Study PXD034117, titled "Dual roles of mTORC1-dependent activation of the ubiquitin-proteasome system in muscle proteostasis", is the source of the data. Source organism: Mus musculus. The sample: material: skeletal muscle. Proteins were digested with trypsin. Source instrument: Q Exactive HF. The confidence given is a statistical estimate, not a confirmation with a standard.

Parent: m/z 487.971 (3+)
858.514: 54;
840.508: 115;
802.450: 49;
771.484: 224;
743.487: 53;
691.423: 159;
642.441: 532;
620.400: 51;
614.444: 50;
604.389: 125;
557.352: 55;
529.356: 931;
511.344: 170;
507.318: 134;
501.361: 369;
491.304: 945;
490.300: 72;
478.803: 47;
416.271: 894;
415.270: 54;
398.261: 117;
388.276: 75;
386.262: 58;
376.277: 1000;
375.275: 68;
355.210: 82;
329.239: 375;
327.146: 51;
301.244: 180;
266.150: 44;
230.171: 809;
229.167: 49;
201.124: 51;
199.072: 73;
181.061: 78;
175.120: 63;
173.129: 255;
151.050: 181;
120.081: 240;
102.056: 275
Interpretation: [TMT6plex]-VSILESLDK[TMT6plex], probability 99%
Calculated monoisotopic mass: 1460.8856 Da | From protein: cAMP-dependent protein kinase type I-alpha regulatory subunit (Prkar1a, Q9DBC7) | Position in protein: 253-261 | Observed mass: 1460.891 Da
Ions assigned: 102.056 [immonium E] | 173.129 [SI-28 internal] | 201.124 [SI internal] | 230.171 [tag ion] | 301.244 [a1] | 329.239 [b1] | 376.277 [y1] | 388.276 [a2] | 398.261 [b2-18] | 416.271 [b2] | 491.304 [y2] | 501.361 [a3] | 511.344 [b3-18] | 529.356 [b3] | 604.389 [y3] | 614.444 [a4] | 642.441 [b4] | 691.423 [y4] | 743.487 [a5] | 771.484 [b5] | 802.450 [y5-18] | 840.508 [b6-18] | 858.514 [b6]